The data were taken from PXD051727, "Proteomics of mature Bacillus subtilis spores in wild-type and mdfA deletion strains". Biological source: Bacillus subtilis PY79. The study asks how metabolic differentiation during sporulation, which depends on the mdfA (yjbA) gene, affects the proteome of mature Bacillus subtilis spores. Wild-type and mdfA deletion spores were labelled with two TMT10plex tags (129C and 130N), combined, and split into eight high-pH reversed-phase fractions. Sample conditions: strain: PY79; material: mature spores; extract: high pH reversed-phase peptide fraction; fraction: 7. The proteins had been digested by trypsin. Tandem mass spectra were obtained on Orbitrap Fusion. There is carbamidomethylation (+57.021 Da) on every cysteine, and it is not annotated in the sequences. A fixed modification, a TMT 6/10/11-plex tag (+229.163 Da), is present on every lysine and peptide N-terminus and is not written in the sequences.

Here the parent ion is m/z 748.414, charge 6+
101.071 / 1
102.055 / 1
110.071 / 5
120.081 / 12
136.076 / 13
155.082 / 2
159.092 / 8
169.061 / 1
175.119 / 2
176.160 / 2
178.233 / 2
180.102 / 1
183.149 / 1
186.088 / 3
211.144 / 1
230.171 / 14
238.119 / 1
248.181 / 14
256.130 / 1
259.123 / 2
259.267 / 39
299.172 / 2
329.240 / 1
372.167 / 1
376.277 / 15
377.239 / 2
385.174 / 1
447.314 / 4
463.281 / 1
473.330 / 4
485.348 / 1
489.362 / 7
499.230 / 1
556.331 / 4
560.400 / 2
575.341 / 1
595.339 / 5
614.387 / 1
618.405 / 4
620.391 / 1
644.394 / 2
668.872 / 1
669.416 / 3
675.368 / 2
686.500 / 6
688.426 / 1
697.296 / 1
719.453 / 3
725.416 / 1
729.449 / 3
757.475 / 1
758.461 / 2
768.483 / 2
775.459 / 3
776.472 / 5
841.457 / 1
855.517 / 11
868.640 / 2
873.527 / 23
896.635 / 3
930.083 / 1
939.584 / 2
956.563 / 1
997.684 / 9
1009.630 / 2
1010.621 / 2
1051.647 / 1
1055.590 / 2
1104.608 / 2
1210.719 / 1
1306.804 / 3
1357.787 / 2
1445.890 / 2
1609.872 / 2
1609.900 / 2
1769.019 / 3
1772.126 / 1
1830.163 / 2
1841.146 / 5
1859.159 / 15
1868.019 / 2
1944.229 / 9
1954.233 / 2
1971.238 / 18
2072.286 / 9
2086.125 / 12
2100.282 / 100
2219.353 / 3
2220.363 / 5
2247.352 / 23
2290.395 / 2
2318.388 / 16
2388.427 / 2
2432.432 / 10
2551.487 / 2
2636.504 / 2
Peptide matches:
- VKPLTPPDRPVLSIEFANYGQAEWANLM[Oxidation]PGTEIK	probable, 90%
Share of listed intensity explained: 33%
Source protein: D-aminopeptidase (dppA, P26902)
Location: 208-241
Fragment matches:
y6: 873.527
b13: 1859.159
y1: 376.277
intact tag: 230.171
imm Y: 136.076
imm F: 120.081
y6-H2O: 855.517
b5: 997.684
imm W: 159.092
y2: 489.362
b2: 686.500
b13-H2O: 1841.146
y5: 776.472
y3: 618.405
b4: 896.635
y4: 719.453
b14-H2O: 1954.233
b20-NH3: 2636.504
y5-H2O: 758.461
internal-ANL: 299.172
b9-NH3: 1445.890
a4: 868.640
b12: 1772.126
y7-CH4SO: 956.563
imm Q: 101.071
internal-PGTE: 385.174
internal-WAN: 372.167
b13^2+: 930.083
b1: 329.240
imm E: 102.055
b13^3+: 620.391
internal-PGT-H2O: 238.119
internal-PGT: 256.130